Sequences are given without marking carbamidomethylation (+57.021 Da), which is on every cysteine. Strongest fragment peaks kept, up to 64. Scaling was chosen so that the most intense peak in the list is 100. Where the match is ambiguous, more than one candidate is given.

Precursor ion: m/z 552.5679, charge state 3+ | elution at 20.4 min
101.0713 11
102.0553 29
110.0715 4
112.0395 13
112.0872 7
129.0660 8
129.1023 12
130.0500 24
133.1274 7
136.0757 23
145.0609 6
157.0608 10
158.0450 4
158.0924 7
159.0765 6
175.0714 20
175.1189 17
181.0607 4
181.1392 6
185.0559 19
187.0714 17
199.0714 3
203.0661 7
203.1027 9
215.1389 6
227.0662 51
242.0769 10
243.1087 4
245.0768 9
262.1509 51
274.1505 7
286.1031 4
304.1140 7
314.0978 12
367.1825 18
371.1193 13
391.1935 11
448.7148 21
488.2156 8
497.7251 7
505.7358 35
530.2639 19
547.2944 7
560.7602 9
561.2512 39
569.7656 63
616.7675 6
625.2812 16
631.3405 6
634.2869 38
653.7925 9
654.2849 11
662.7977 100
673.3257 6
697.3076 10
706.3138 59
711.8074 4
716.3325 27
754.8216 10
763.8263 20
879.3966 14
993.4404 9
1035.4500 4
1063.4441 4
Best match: (ac)-SDSGEQNYGERESR
Confidence: 99%
Modifications: acetylation on the N-terminus; Chemical formula: C64H98N22O30; Calculated monoisotopic mass: 1654.6819 Da; Explained intensity: 86%; Backbone bonds with an ion: 12 of 13; Precursor neutral mass: 1654.682 Da; Order taken from the database: G9-E10
Marked peaks: 175.1189 -> y1, 262.1509 -> y2, 391.1935 -> y3, 547.2944 -> y4, 274.1505 -> y4++, 367.1825 -> y6++, 448.7148 -> y7++, 505.7358 -> y8++, 569.7656 -> y9++, 634.2869 -> y10++, 662.7977 -> y11++, 706.3138 -> y12++, 763.8263 -> y13++, 130.0500 -> b1, 245.0768 -> b2, 158.0924 -> y1-NH3, 530.2639 -> y4-NH3, 716.3325 -> y6-NH3, 879.3966 -> y7-NH3, 993.4404 -> y8-NH3, 560.7602 -> y9-H2O++, 561.2512 -> y9-NH3++, 625.2812 -> y10-H2O++, 653.7925 -> y11-H2O++, 654.2849 -> y11-NH3++, 697.3076 -> y12-H2O++, 754.8216 -> y13-H2O++, 227.0662 -> b2-H2O, 314.0978 -> b3-H2O, 371.1193 -> b4-H2O, 102.0553 -> a1, 304.1140 -> a3, 145.0609 -> internal SG, 159.0765 -> internal GE-CO, 175.0714 -> internal DS-CO, 185.0559 -> internal DS-H2O, 187.0714 -> internal GE, 203.0661 -> internal DS, 243.1087 -> internal QN, 101.0713 -> imm(Q), 112.0872 -> imm(R-NH3), 136.0757 -> imm(Y)

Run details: Sampled organism(s): Homo sapiens. Experimental condition: material: T lymphocyte nuclei; extract: TiO2 phosphopeptide enrichment; silac mix: resting vs IL-2 stimulated 5 min. Digestion of the proteins employed trypsin. Precursors were fragmented using HCD.